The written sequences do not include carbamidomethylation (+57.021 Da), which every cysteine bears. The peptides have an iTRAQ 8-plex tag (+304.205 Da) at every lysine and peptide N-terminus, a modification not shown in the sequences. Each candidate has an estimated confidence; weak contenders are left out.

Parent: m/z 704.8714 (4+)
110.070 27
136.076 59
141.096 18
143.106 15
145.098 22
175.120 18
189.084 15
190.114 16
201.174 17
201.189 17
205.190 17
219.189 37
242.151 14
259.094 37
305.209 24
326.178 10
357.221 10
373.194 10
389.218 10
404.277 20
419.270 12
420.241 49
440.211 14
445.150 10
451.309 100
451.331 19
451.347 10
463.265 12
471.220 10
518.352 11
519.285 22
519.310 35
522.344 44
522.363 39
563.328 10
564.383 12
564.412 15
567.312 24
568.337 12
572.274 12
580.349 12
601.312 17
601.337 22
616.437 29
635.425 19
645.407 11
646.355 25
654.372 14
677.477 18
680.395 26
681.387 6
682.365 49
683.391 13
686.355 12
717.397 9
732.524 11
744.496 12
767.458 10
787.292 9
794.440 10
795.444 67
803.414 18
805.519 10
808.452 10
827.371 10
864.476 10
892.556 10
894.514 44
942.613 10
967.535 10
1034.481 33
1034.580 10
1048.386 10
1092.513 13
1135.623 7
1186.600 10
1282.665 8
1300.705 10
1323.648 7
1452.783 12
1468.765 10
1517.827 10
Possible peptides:
#1 DVYLVYELMDTDLHQIIK (0.99)
Modified residues: only the fixed ones; Explained intensity: 35%; Backbone bonds with an ion: 11 of 17; Stretches of unproven order: Y6-E7, M9-L13, H14-Q15
What each peak is: 110.070: Imm-H, 136.076: Imm-Y, 305.209: tag ion, 420.241: b1, 451.309: y1, 519.310: b2, 564.412: y2, 654.372: a3, 677.477: y3, 682.365: b3, 767.458: a4, 795.444: b4, 894.514: b5, 942.613: y5, 1186.600: b7, 1517.827: y10

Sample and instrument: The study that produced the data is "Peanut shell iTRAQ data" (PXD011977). The origin of the sample is Arachis hypogaea. The sample: run type: fraction series; material: shell; extract: high-pH reversed-phase peptide fraction; itraq channels: mixed treatment conditions. The proteins were cleaved with trypsin. The spectra were recorded on TripleTOF 5600.